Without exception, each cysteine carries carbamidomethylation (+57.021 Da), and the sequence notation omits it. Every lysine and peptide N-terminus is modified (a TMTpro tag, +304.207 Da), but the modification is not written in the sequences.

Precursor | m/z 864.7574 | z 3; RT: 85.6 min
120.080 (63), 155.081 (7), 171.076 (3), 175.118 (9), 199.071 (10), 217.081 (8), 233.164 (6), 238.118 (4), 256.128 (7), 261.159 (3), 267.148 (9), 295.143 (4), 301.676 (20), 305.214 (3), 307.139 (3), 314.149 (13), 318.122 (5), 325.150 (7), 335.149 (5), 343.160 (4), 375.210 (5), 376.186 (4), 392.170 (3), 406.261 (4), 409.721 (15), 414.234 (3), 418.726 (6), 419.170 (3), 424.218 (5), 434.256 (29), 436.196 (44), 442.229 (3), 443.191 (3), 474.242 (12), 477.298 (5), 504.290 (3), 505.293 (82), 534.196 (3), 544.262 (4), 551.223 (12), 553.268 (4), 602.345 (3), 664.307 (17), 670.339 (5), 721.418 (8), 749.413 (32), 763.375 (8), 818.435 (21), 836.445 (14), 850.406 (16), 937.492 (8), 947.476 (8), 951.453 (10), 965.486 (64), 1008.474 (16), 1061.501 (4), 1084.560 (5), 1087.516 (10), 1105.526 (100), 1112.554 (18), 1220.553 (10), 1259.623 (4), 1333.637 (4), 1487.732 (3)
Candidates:
- EAPFSEFFLDPGTSVLDTCR (99%)
Formula: C110[13C]7H175N25[15N]2O37S
Error: -1.3 ppm
Intensity explained: 87%
Protein match: Tyrosine--tRNA ligase, mitochondrial (YARS2, Q9Y2Z4)
Marked peaks:
120.080	Imm-F
155.081	internal PG
175.118	y1
199.071	internal SE-18
217.081	internal SE
233.164	internal FL-28
238.118	internal PGT-18
256.128	internal PGT
261.159	internal FL
267.148	internal FF-28
295.143	internal FF
305.214	cleaved tag
318.122	y2-17
335.149	y2
343.160	internal PGTS
376.186	internal FLD
406.261	a1
419.170	y3-17
434.256	b1
436.196	y3
442.229	internal PGTSV
477.298	a2
505.293	b2
534.196	y4-17
544.262	y10-18^2+
551.223	y4
553.268	y10^2+
602.345	b3
664.307	y5
721.418	a4
749.413	b4
763.375	y6
818.435	b5-18
836.445	b5
850.406	y7
937.492	a6
947.476	b6-18
951.453	y8
965.486	b6
1008.474	y9
1084.560	a7
1087.516	y10-18
1105.526	y10
1112.554	b7
1220.553	y11
1259.623	b8
1333.637	y12
1487.732	b10

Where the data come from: Species of origin: Homo sapiens. Sample details: material: Merkel cell carcinoma cells. Protease for the digest: trypsin. Spectra were acquired by HCD fragmentation; the instrument was Orbitrap Eclipse.